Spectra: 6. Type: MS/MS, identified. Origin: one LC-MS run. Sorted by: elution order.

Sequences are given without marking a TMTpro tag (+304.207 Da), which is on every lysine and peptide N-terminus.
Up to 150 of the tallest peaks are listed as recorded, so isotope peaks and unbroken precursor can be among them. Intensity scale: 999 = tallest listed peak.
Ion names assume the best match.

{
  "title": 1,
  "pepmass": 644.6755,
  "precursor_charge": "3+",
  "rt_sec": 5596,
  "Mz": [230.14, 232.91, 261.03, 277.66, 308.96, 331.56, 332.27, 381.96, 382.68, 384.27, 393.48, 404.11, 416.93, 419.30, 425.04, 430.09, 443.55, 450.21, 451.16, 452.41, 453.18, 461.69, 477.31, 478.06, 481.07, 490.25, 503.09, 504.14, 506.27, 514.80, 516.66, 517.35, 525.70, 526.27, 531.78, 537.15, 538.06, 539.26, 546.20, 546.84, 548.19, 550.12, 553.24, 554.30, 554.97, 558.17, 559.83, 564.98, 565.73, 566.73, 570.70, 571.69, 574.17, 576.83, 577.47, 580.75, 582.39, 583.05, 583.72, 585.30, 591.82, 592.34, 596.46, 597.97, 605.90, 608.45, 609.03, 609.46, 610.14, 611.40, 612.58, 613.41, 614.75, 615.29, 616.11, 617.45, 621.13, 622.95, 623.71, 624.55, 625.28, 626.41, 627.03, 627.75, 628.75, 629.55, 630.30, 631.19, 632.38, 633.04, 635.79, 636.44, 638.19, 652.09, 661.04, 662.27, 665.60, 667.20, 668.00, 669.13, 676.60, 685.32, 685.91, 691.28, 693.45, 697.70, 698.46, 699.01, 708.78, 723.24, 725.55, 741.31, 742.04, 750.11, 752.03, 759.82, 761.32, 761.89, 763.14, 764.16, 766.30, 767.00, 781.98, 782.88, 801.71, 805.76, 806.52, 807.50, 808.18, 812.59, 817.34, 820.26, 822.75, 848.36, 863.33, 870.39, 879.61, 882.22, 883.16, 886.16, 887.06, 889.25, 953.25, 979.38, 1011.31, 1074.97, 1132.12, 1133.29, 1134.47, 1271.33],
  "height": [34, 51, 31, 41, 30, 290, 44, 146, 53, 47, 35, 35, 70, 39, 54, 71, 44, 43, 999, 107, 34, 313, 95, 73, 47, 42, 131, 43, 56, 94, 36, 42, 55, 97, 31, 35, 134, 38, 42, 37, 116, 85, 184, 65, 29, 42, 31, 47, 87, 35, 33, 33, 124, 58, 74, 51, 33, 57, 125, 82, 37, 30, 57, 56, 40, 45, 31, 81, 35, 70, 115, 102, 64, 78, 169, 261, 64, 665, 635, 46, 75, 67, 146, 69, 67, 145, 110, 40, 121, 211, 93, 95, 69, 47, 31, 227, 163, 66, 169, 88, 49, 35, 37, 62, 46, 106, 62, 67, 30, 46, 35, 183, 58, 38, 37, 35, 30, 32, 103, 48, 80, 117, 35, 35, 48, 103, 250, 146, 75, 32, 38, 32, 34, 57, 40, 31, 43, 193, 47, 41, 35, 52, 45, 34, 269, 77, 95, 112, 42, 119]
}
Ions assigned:
425.04	y3
553.24	y5
668.00	y6
882.22	y8
953.25	y9
585.30	y11^2
404.11	b1
503.09	b2
616.11	b3
763.14	b4
979.38	b6
633.04	b9^2
574.17	b8-18^2
477.31	y9^2 or y13^3
504.14	b2 13C
554.30	y5 13C
669.13	y6 13C
764.16	b4 13C
883.16	y8 13C
Possible peptides: {"VVIM[+15.9949]TDADVDGAHIR": "highly likely, 90%"}
Elemental formula: C76[13C]7H139N21[15N]2O27S; Theoretical neutral mass: 1931.0107 Da; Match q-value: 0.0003; Residues whose order the peaks leave open: T5-D6, D8-V9, G11-A12, H13-R15

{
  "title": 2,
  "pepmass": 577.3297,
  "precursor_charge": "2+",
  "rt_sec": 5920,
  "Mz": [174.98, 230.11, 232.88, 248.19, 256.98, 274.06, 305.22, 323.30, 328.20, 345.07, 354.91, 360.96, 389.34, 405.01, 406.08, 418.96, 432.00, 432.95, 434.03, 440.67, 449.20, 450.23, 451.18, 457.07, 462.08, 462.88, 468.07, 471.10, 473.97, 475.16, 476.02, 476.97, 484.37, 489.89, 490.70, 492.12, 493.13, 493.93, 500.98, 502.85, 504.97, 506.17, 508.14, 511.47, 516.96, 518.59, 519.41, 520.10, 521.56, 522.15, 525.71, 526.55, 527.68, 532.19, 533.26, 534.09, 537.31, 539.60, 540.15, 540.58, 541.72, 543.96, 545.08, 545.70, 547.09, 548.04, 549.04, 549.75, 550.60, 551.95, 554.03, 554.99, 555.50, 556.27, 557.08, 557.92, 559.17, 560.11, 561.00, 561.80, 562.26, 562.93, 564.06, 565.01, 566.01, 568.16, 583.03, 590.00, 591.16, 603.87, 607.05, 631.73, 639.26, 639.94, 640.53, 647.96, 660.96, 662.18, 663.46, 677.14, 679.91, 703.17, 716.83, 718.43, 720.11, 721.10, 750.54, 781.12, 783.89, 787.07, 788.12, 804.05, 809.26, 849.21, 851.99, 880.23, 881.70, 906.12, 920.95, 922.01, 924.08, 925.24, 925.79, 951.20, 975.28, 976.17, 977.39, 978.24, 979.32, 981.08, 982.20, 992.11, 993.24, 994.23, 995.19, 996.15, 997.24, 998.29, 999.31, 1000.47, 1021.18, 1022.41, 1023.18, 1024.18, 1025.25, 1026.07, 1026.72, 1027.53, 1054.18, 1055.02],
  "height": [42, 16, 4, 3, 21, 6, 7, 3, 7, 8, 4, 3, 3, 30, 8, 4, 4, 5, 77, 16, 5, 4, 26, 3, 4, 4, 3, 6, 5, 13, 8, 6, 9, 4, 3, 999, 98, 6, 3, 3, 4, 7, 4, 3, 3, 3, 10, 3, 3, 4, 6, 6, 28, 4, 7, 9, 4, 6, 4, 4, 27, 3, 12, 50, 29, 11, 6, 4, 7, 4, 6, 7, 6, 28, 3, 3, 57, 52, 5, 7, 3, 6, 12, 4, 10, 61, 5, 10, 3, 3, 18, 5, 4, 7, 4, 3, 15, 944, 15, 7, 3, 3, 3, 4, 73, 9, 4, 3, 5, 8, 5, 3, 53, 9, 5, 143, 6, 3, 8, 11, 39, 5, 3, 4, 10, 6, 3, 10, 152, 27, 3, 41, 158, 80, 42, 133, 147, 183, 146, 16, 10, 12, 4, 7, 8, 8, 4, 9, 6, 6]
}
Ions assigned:
174.98	y1
492.12	y4
720.11	y6
434.03	b1
547.09	b2
662.18	b3
809.26	b4
880.23	b5
979.32	b6
256.98	y2-17
568.16	p-18^2
493.13	y4 13C
548.04	b2 13C
721.10	y6 13C
Possible peptides: {"EIDFAVR": "almost certain, 99%"}
Elemental formula: C46[13C]7H85N11[15N]2O15; Theoretical neutral mass: 1152.6464 Da; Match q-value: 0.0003; Residues whose order the peaks leave open: none

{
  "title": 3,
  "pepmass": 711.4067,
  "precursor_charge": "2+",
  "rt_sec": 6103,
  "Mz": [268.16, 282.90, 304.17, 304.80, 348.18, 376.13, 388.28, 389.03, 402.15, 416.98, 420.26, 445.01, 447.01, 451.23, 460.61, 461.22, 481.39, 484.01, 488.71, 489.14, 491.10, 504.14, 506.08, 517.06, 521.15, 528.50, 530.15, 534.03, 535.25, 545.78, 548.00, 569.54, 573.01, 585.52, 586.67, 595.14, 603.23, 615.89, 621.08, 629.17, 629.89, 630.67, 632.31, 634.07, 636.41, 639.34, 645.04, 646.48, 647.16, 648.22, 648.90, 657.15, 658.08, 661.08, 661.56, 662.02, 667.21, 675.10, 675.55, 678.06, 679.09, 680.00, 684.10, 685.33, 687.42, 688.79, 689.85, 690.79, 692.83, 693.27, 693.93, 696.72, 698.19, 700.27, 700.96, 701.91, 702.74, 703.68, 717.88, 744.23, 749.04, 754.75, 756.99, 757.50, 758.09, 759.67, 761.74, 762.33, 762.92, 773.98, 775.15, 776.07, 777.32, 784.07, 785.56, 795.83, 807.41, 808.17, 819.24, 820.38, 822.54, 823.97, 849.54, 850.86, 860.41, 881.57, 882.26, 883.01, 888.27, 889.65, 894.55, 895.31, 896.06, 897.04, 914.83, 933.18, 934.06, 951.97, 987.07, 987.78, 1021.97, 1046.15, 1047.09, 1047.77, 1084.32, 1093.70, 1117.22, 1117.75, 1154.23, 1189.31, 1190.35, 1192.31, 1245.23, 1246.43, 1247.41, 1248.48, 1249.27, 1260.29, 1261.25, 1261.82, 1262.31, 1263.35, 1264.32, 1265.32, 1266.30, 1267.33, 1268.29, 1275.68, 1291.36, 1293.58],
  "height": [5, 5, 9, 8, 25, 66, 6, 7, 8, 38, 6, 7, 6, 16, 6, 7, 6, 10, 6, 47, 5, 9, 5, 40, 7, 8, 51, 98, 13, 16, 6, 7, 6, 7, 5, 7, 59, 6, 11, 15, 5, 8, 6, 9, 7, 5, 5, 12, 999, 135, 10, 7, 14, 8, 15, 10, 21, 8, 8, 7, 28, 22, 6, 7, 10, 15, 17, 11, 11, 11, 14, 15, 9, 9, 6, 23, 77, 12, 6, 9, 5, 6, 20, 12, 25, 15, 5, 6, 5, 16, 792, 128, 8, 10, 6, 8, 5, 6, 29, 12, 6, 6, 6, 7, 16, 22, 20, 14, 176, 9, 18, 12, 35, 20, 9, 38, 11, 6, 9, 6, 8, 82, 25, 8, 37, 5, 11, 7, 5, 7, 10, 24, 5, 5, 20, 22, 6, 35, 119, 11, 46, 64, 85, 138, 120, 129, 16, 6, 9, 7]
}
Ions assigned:
534.03	y4
647.16	y5
819.24	y7
933.18	y8
1046.15	y9
376.13	b1
489.14	b2
603.23	b3
775.15	b5
888.27	b6
1084.32	b8
1247.41	b9
517.06	y4-17
758.09	b5-17
348.18	a1
648.22	y5 13C
776.07	b5 13C
820.38	y7 13C
934.06	y8 13C
1047.09	y9 13C
Possible peptides: {"ALNGDIPVYR": "almost certain, 99%"}
Elemental formula: C58[13C]7H105N15[15N]2O18; Theoretical neutral mass: 1420.7999 Da; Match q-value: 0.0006; Residues whose order the peaks leave open: G4-D5, P7-V8

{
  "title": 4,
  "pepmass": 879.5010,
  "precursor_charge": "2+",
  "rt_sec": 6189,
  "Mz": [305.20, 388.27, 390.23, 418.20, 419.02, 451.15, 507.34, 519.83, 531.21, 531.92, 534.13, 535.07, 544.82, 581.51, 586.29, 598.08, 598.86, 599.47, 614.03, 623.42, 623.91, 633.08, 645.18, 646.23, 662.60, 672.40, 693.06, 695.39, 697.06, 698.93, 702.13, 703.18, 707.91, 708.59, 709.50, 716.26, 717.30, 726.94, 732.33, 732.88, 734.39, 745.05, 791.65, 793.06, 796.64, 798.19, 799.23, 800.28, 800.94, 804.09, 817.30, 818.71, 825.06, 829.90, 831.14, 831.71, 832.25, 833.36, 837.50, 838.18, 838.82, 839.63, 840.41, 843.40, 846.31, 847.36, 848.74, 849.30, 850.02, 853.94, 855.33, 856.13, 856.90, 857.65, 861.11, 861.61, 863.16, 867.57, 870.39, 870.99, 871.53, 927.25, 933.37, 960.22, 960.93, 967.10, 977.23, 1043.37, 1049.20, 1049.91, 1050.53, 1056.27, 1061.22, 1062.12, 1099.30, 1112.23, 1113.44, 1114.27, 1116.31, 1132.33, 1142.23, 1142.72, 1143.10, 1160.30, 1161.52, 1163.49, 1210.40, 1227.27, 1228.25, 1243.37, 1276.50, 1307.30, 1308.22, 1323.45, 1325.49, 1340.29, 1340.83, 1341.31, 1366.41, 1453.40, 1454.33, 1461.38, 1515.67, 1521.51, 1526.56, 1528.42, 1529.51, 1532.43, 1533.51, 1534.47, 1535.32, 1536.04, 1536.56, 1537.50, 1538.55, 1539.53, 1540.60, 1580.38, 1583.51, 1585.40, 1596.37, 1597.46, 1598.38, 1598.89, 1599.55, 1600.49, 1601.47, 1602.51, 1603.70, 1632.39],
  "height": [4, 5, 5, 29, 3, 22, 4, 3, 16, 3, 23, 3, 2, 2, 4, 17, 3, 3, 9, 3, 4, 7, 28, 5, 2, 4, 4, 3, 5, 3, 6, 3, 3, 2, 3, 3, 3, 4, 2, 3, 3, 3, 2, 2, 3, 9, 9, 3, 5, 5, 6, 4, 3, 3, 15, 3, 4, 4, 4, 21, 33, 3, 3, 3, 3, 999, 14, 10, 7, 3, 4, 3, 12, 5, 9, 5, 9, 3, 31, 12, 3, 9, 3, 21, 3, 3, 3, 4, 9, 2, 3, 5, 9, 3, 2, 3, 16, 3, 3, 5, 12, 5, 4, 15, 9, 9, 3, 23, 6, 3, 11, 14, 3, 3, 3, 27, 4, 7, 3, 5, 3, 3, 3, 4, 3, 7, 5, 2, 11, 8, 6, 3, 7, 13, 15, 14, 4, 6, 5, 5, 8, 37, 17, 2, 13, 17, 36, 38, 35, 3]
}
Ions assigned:
451.15	y1
1227.27	y8
1340.29	y9
418.20	b1
645.18	b3
960.22	b6
870.39	p-18^2
419.02	b1 13C
646.23	b3 13C
1228.25	y8 13C
Possible peptides: {"LLNGEETVM[+15.9949]K": "highly likely, 90%"}
Elemental formula: C64[13C]14H134N14[15N]4O24S; Theoretical neutral mass: 1756.9890 Da; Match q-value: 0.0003; Residues whose order the peaks leave open: G4-E6, T7-M9

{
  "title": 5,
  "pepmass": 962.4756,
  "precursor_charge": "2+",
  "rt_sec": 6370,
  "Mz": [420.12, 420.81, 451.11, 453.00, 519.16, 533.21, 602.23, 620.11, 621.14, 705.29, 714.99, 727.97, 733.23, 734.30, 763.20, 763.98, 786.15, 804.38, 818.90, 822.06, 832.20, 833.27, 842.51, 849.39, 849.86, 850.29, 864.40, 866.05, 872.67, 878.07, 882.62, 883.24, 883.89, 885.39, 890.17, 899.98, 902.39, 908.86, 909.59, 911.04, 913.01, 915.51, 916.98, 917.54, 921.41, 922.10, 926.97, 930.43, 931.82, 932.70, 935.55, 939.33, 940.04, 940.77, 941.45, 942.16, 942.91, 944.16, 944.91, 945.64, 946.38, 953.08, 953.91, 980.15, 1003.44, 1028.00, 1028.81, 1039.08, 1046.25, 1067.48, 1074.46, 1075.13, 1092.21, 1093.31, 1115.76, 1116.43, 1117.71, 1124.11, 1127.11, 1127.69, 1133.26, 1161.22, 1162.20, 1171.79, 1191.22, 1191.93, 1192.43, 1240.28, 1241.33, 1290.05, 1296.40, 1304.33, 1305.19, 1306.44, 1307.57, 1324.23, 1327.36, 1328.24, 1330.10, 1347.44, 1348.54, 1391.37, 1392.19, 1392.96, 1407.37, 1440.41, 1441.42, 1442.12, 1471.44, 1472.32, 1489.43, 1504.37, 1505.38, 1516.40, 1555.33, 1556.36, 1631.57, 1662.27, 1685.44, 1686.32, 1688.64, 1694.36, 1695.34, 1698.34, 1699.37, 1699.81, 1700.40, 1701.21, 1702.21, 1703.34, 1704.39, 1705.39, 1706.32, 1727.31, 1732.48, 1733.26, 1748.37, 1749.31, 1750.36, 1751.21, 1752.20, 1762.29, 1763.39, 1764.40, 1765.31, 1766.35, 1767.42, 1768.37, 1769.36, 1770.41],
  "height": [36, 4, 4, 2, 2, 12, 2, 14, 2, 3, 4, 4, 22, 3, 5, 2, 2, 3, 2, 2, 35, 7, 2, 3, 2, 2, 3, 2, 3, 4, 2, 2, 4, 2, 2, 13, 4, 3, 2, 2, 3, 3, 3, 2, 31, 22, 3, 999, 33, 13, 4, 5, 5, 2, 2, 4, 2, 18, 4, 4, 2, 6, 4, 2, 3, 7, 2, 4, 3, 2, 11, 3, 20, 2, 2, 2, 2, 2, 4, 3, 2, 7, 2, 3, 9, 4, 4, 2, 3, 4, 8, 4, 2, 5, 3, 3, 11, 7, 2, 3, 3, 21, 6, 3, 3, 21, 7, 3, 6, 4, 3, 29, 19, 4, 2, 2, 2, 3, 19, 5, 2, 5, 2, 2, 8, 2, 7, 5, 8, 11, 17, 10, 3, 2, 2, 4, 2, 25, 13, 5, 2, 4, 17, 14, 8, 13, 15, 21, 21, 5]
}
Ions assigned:
1391.37	y11
1504.37	y12
420.12	b1
733.23	b4
734.30	b4 13C
1392.19	y11 13C
1505.38	y12 13C
Possible peptides: {"DISLVQNSYM[+15.9949]YDR": "highly likely, 90%"}
Elemental formula: C77[13C]7H131N19[15N]2O28S; Theoretical neutral mass: 1922.9369 Da; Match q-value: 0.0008; Residues whose order the peaks leave open: S3-L4, V5-R13

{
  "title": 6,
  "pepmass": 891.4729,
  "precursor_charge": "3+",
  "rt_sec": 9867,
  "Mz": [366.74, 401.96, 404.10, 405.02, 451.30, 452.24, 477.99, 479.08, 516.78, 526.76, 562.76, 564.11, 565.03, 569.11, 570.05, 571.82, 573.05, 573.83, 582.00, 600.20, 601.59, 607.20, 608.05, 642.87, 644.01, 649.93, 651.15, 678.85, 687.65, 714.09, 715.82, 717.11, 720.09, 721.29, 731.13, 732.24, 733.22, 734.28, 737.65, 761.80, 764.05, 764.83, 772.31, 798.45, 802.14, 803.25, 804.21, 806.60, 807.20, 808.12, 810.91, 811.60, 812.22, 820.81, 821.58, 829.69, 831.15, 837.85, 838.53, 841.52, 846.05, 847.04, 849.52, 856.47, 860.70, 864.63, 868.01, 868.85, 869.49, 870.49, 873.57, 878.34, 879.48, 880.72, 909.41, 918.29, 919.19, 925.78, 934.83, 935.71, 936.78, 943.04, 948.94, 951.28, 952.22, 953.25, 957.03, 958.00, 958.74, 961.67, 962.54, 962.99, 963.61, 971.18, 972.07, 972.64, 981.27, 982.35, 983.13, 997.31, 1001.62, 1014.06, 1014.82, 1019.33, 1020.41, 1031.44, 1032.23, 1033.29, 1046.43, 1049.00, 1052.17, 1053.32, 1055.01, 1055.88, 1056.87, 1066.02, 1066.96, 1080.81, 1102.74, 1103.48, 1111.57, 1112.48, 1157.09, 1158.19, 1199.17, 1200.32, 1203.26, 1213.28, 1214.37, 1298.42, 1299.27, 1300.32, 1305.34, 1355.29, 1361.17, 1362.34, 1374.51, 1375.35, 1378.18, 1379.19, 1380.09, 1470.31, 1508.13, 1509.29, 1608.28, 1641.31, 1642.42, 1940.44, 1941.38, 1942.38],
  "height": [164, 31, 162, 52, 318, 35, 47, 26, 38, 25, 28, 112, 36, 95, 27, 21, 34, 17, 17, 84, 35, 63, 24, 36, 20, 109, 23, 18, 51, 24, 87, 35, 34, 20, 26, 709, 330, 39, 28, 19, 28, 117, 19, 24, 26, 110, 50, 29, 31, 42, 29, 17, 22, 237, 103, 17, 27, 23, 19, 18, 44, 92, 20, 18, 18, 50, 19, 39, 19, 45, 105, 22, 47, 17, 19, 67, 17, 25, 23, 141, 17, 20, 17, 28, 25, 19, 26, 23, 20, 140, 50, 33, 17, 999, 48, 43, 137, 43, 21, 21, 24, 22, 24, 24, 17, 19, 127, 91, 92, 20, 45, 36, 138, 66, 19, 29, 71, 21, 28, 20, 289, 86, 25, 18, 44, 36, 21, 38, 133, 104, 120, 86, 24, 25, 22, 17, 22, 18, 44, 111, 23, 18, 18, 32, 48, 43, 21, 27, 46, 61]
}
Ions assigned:
451.30	y1
564.11	y2
732.24	y4
366.74	y4^2
803.25	y5
918.29	y6
1032.23	y7
1374.51	y11
687.65	y11^2
810.91	y13^2
981.27	b6
600.20	b8^2
1298.42	b9
764.83	b12^2
820.81	b13^2
935.71	b15^2
971.18	b16^2
1055.01	b18^2
1111.57	b19^2
961.67	b16-18^2
452.24	y1 13C
565.03	y2 13C
733.22	y4 13C
804.21	y5 13C
919.19	y6 13C
982.35	b6 13C
1033.29	y7 13C
1375.35	y11 13C
Possible peptides: {"EEFGTIAM[+15.9949]VGDGINDAPALK": "almost certain, 99%"}
Elemental formula: C105[13C]14H192N24[15N]4O38S; Theoretical neutral mass: 2671.4024 Da; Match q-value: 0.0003; Residues whose order the peaks leave open: E1-I6, G10-G12, P17-A18

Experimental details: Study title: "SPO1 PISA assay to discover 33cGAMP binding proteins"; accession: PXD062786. The sample was sourced from Bacillus phage SPO1. The sample: material: phage-infected cell lysate; extract: soluble protein after heat treatment (PISA); multiplexed conditions: buffer control, 3′3′-cGAMP 200 µM, 3′3′-cGG 200 µM; heat gradient 48–58 °C. The proteins had been digested by trypsin. Spectra were recorded on Orbitrap Eclipse using CID fragmentation. Fragment tolerance: 0.5 m/z.